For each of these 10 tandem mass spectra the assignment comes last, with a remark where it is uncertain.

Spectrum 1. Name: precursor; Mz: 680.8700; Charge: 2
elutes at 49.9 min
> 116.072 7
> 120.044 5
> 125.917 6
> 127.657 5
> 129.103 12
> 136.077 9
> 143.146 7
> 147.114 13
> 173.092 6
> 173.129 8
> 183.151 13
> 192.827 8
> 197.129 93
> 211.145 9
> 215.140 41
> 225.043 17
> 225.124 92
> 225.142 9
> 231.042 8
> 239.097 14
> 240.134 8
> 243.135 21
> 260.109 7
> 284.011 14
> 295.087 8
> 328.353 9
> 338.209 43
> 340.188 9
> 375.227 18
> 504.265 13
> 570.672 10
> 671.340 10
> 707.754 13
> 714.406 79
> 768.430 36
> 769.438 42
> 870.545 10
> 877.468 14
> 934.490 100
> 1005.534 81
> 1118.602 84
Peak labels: 147.114 is y1, 375.227 is y3, 504.265 is y4, 714.406 is y6, 877.468 is y7, 934.490 is y8, 1005.534 is y9, 1118.602 is y10, 243.135 is b2, 129.103 is y1-H2O, 225.124 is b2-H2O, 338.209 is b3-H2O, 116.072 is a1, 215.140 is a2, 183.151 is internal PI-CO, 211.145 is internal PI, 340.188 is internal PIE, 136.077 is immonium Y
Sequence: [Acetyl]-TVLAGYPIELDK [0.90]
Elemental formula: C63H101N13O20
Protein: Coiled-coil domain-containing protein 183 (CCDC183, Q5T5S1)
Protein's organism: Homo sapiens

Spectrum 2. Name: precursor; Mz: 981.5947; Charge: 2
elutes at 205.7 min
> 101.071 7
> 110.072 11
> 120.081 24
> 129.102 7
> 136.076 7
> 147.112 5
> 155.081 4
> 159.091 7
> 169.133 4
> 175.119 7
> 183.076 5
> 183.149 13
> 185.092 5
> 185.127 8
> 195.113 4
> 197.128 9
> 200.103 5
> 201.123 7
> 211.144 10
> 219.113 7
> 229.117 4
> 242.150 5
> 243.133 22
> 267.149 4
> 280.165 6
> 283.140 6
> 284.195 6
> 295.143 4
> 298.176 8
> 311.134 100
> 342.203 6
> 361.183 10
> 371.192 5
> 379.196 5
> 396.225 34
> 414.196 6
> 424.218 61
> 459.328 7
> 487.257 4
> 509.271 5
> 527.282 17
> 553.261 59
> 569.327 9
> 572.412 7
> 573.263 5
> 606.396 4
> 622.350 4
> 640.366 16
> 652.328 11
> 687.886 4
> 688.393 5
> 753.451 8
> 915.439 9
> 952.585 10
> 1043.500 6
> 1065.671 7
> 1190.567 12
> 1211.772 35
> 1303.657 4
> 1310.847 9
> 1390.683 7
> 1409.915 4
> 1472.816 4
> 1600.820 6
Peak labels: 147.112 is y1, 459.328 is y4, 572.412 is y5, 1211.772 is y12, 1310.847 is y13, 1409.915 is y14, 183.076 is b2, 311.134 is b3, 424.218 is b4, 553.261 is b5, 652.328 is b6, 129.102 is y1-H2O, 155.081 is a2, 283.140 is a3, 396.225 is a4, 169.133 is internal VP-CO, 185.092 is internal PS, 185.127 is internal AL, 197.128 is internal VP, 200.103 is internal AQ, 201.123 is internal EV-CO, 229.117 is internal EV, 242.150 is internal QI, 243.133 is internal IE, 342.203 is internal IEV, 371.192 is internal QIE, 414.196 is internal PSASA, 527.282 is internal PSASAL, 101.071 is immonium Q
Sequence: [Gln->pyro-Glu]-QAQIEVVPSASALIIKALK [0.99]
Elemental formula: C90H156N22O26
Protein: Large ribosomal subunit protein uL11 (RPL12, P30050)
Protein's organism: Homo sapiens

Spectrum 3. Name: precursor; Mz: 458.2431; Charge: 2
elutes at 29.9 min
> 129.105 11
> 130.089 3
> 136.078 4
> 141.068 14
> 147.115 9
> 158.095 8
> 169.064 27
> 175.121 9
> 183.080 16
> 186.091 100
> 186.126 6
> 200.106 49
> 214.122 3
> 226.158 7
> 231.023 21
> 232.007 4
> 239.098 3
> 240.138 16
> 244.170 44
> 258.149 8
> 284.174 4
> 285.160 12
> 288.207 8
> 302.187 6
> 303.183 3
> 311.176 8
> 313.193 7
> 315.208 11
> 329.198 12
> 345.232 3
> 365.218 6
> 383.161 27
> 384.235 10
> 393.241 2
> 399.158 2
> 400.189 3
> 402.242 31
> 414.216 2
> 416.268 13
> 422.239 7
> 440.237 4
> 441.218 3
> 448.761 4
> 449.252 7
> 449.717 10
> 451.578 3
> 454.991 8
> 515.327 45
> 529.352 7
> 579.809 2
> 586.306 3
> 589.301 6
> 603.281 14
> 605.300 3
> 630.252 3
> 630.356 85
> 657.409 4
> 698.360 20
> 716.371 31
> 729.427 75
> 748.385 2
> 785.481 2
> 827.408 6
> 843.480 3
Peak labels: 147.115 is y1, 244.170 is y2, 315.208 is y3, 402.242 is y4, 515.327 is y5, 630.356 is y6, 729.427 is y7, 365.218 is y7 2+, 422.239 is y8 2+, 186.091 is b2, 285.160 is b3, 400.189 is b4, 129.105 is y1-H2O, 130.089 is y1-NH3, 226.158 is y2-H2O, 384.235 is y4-H2O, 169.064 is b2-NH3, 383.161 is b4-NH3, 158.095 is a2, 186.126 is internal NV-CO, 214.122 is internal NV
Sequence: ANVDISAPK isolated at M+1 [0.90]
Elemental formula: C39H67N11O14
Protein: Neuroblast differentiation-associated protein AHNAK (AHNAK, Q09666)
Protein's organism: Homo sapiens

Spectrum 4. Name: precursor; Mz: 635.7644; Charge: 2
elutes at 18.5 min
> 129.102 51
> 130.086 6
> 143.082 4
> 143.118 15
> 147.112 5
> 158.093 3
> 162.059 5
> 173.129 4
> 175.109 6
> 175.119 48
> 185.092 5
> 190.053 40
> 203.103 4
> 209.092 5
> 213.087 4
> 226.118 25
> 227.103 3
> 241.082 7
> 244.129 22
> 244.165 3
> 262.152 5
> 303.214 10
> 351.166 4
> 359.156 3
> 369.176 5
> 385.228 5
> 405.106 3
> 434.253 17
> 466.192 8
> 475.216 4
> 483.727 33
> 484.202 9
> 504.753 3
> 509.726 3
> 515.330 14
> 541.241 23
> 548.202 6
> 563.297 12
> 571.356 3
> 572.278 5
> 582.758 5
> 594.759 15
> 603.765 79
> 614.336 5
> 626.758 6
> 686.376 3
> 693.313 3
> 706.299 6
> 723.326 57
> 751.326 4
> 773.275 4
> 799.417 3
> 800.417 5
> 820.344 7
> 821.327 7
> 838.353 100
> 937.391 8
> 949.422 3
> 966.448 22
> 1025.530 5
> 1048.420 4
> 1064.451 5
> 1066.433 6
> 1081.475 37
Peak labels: 175.119 is y1, 303.214 is y2, 434.253 is y3, 563.297 is y4, 723.326 is y5, 838.353 is y6, 966.448 is y7, 483.727 is y7 2+, 1081.475 is y8, 541.241 is y8 2+, 190.053 is b1, 548.202 is b4, 158.093 is y1-NH3, 706.299 is y5-NH3, 820.344 is y6-H2O, 821.327 is y6-NH3, 949.422 is y7-NH3, 475.216 is y7-NH3 2+, 1064.451 is y8-NH3, 241.082 is b2-CH4SO, 369.176 is b3-CH4SO, 484.202 is b4-CH4SO, 773.275 is b6-CH4SO, 162.059 is a1, 603.765 is p-CH4SO 2+, 626.758 is p-H2O 2+, 244.129 is internal DK, 359.156 is internal DKD, 405.106 is internal DC[Carbamidomethyl]E
Sequence: [Acetyl]-M[Oxidation]DKDC[Carbamidomethyl]EMKR [0.99]
Elemental formula: C48H83N15O19S3
Protein: Methylated-DNA--protein-cysteine methyltransferase (MGMT, P16455)
Protein's organism: Homo sapiens

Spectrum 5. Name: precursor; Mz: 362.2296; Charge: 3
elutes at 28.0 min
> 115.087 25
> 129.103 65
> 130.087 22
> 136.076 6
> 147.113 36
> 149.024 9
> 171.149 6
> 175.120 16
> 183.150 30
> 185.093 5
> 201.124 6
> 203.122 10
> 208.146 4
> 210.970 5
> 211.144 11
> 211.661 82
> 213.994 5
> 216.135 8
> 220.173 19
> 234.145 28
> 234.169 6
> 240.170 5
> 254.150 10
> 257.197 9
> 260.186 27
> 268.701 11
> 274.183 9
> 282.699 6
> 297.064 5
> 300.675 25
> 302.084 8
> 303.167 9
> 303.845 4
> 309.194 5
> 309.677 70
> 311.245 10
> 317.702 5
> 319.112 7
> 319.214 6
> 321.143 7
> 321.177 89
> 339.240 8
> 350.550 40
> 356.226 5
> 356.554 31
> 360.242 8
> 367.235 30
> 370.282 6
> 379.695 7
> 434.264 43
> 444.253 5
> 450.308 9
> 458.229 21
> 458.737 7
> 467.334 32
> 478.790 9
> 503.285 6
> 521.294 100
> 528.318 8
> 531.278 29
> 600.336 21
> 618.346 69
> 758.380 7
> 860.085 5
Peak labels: 147.113 is y1, 234.145 is y2, 321.177 is y3, 434.264 is y4, 521.294 is y5, 618.346 is y6, 309.677 is y6 2+, 478.790 is y9 2+, 257.197 is b2, 129.103 is b2 2+, 467.334 is b4, 234.169 is b4 2+, 282.699 is b5 2+, 130.087 is y1-NH3, 216.135 is y2-H2O, 303.167 is y3-H2O, 503.285 is y5-H2O, 600.336 is y6-H2O, 300.675 is y6-H2O 2+, 240.170 is b2-NH3, 450.308 is b4-NH3, 274.183 is b5-NH3 2+, 317.702 is b6-NH3 2+, 356.226 is p-H2O 3+, 356.554 is p-NH3 3+, 183.150 is internal PL-CO, 185.093 is internal PS, 201.124 is internal SI, 211.144 is internal PL, 339.240 is internal KPL
Sequence: KKPLPSISSK [0.99]
Elemental formula: C49H89N13O14
Protein: Coiled-coil domain-containing protein 116 (CCDC116, Q8IYX3)
Protein's organism: Homo sapiens

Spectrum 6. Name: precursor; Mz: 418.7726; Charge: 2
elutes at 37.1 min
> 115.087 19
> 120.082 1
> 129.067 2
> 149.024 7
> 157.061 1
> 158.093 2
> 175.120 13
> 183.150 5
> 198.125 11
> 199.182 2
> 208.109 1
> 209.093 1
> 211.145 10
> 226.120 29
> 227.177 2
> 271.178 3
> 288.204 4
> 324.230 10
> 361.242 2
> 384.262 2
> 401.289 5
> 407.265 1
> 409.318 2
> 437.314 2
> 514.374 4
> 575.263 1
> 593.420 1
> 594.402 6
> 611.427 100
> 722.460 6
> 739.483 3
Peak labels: 175.120 is y1, 288.204 is y2, 401.289 is y3, 514.374 is y4, 611.427 is y5, 739.483 is y6, 226.120 is b2, 158.093 is y1-NH3, 271.178 is y2-NH3, 384.262 is y3-NH3, 594.402 is y5-NH3, 722.460 is y6-NH3, 208.109 is b2-H2O, 209.093 is b2-NH3, 198.125 is a2, 183.150 is internal PL-CO, 199.182 is internal LI-CO, 211.145 is internal PL, 227.177 is internal LI, 324.230 is internal PLI, 437.314 is internal PLIL
Sequence: PQPLILR [0.65]; else PQPIILR [0.35]
The I/L forms fit the peaks equally well.

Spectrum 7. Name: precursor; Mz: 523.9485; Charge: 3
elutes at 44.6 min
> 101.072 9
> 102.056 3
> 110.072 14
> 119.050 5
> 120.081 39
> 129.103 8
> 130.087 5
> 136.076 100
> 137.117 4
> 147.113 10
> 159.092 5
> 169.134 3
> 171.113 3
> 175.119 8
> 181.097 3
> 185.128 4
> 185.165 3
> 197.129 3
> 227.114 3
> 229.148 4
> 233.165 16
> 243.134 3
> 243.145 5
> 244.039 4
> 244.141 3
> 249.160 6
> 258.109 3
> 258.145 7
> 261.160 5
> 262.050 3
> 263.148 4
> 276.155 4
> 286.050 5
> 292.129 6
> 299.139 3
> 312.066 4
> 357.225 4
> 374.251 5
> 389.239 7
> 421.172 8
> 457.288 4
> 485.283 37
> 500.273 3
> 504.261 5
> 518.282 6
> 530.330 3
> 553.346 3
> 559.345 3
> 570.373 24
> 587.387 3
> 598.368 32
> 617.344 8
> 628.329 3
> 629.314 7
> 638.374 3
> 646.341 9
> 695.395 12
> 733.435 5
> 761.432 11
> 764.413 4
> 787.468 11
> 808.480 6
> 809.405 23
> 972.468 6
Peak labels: 147.113 is y1, 276.155 is y2, 389.239 is y3, 518.282 is y4, 646.341 is y5, 809.405 is y6, 972.468 is y7, 244.141 is b2, 357.225 is b3, 485.283 is b4, 243.145 is b4 2+, 598.368 is b5, 761.432 is b6, 129.103 is y1-H2O, 130.087 is y1-NH3, 258.145 is y2-H2O, 500.273 is y4-H2O, 628.329 is y5-H2O, 629.314 is y5-NH3, 227.114 is b2-NH3, 457.288 is a4, 570.373 is a5, 733.435 is a6, 243.134 is internal EL, 258.109 is internal QE, 292.129 is internal YQ, 421.172 is internal YQE, 101.072 is immonium Q, 102.056 is immonium E, 136.076 is immonium Y
Sequence: SRLQIYYQELEK [0.99]
Elemental formula: C71H112N18O22
Protein: Cytoplasmic dynein 2 heavy chain 1 (DYNC2H1, Q8NCM8)
Protein's organism: Homo sapiens

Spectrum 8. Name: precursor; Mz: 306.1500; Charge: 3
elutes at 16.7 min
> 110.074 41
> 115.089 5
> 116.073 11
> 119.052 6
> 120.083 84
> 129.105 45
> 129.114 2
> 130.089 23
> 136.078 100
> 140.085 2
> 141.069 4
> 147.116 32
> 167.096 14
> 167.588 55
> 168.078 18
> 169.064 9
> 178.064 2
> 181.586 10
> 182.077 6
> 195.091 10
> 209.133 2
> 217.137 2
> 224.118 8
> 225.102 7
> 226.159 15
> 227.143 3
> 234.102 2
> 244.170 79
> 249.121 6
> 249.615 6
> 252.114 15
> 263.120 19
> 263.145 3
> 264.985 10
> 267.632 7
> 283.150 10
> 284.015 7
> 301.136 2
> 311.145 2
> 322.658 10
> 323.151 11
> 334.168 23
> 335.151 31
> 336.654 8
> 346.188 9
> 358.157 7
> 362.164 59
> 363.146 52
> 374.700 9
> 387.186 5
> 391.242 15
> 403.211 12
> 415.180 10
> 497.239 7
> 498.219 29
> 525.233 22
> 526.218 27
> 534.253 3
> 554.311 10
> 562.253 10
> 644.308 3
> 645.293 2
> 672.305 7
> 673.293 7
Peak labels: 147.116 is y1, 244.170 is y2, 391.242 is y3, 554.311 is y4, 346.188 is y5 2+, 374.700 is y6 2+, 403.211 is y7 2+, 169.064 is b2, 363.146 is b4, 182.077 is b4 2+, 526.218 is b5, 129.105 is y1-H2O, 130.089 is y1-NH3, 226.159 is y2-H2O, 227.143 is y2-NH3, 141.069 is a2, 335.151 is a4, 498.219 is a5, 167.096 is internal GH-CO, 195.091 is internal GH, 252.114 is internal GGH, 283.150 is internal YF-CO, 301.136 is internal HY, 311.145 is internal YF, 358.157 is internal GHY, 415.180 is internal GGHY, 110.074 is immonium H, 120.083 is immonium F, 136.078 is immonium Y
Sequence: [Gln->pyro-Glu]-QGGHYFPK [0.99]
Elemental formula: C44H57N11O11
Protein: Glycine amidinotransferase, mitochondrial (GATM, P50440)
Protein's organism: Homo sapiens

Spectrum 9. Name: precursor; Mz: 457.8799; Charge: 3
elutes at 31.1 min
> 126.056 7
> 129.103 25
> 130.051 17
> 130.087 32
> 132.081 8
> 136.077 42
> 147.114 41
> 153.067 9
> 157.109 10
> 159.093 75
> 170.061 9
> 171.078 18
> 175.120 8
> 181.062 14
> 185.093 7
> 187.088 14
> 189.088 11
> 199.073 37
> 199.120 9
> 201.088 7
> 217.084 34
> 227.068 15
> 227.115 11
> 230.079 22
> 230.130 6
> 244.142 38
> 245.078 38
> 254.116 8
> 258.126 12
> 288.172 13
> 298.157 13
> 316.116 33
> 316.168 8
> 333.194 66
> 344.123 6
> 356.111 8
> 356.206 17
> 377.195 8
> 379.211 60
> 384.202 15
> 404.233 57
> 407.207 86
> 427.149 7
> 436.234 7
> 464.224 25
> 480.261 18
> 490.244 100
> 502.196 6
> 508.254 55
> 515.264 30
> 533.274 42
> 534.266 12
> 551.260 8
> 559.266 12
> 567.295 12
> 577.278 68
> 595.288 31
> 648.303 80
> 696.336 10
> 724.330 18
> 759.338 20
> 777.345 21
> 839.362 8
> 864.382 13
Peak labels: 147.114 is y1, 333.194 is y2, 404.233 is y3, 533.274 is y4, 648.303 is y5, 777.345 is y6, 864.382 is y7, 244.142 is b2, 407.207 is b3, 508.254 is b4, 595.288 is b5, 724.330 is b6, 839.362 is b7, 129.103 is y1-H2O, 130.087 is y1-NH3, 316.168 is y2-NH3, 515.264 is y4-H2O, 759.338 is y6-H2O, 227.115 is b2-NH3, 490.244 is b4-H2O, 577.278 is b5-H2O, 379.211 is a3, 480.261 is a4, 567.295 is a5, 696.336 is a6, 171.078 is internal TS-H2O, 189.088 is internal TS, 199.073 is internal SE-H2O, 201.088 is internal EA, 217.084 is internal SE, 227.068 is internal ED-H2O, 230.130 is internal AW-CO, 245.078 is internal ED, 258.126 is internal AW, 316.116 is internal DEA, 502.196 is internal DEAW, 136.077 is immonium Y, 159.093 is immonium W
Sequence: RSYTSEDEAWK [0.99]
Elemental formula: C59H86N16O22
Protein: Grainyhead-like protein 1 homolog (GRHL1, Q9NZI5)
Protein's organism: Homo sapiens

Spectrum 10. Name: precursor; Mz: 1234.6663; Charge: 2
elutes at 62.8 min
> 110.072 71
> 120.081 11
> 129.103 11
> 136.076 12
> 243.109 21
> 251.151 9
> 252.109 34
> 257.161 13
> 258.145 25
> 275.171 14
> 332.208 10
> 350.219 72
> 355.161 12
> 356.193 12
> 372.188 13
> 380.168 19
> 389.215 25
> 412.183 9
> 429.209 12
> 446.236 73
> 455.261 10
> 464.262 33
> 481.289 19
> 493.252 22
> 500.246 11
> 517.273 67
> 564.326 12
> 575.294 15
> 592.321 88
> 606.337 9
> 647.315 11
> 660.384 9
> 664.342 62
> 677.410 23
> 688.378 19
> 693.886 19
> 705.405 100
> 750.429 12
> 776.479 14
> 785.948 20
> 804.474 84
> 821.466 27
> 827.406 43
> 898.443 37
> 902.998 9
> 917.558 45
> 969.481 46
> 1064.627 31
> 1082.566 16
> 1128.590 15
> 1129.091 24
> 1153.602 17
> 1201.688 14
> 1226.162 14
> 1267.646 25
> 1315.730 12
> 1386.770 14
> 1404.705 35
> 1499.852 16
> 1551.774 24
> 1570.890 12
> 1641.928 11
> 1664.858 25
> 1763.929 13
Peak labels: 275.171 is y2, 389.215 is y3, 446.236 is y4, 517.273 is y5, 664.342 is y6, 827.406 is y7, 898.443 is y8, 969.481 is y9, 1082.566 is y10, 1153.602 is y11, 1267.646 is y12, 1404.705 is y13, 1551.774 is y14, 1664.858 is y15, 1763.929 is y16, 1128.590 is y20 2+, 350.219 is b3, 464.262 is b4, 592.321 is b5, 705.405 is b6, 804.474 is b7, 917.558 is b8, 1064.627 is b9, 1201.688 is b10, 1315.730 is b11, 1386.770 is b12, 693.886 is b12 2+, 1499.852 is b13, 750.429 is b13 2+, 1570.890 is b14, 785.948 is b14 2+, 1641.928 is b15, 821.466 is b15 2+, 902.998 is b16 2+, 129.103 is y1-H2O, 257.161 is y2-H2O, 258.145 is y2-NH3, 372.188 is y3-NH3, 429.209 is y4-NH3, 500.246 is y5-NH3, 647.315 is y6-NH3, 332.208 is b3-H2O, 575.294 is b5-NH3, 688.378 is b6-NH3, 564.326 is a5, 677.410 is a6, 776.479 is a7, 1226.162 is p-NH3 2+, 243.109 is internal NQ, 251.151 is internal LH, 252.109 is internal HN, 356.193 is internal NQL, 380.168 is internal HNQ, 455.261 is internal NQLV, 493.252 is internal LHNQ, 110.072 is immonium H, 120.081 is immonium F, 136.076 is immonium Y, 1129.091 is y20 2+ iso1
Sequence: VLHNQLVLFHNAIAAYFAGNQK [0.99]
Elemental formula: C115H174N32O29
Protein: Arfaptin-1 (ARFIP1, P53367)
Protein's organism: Homo sapiens

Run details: This sample is of Homo sapiens origin. Digestion of the proteins employed trypsin. Fragmentation = HCD.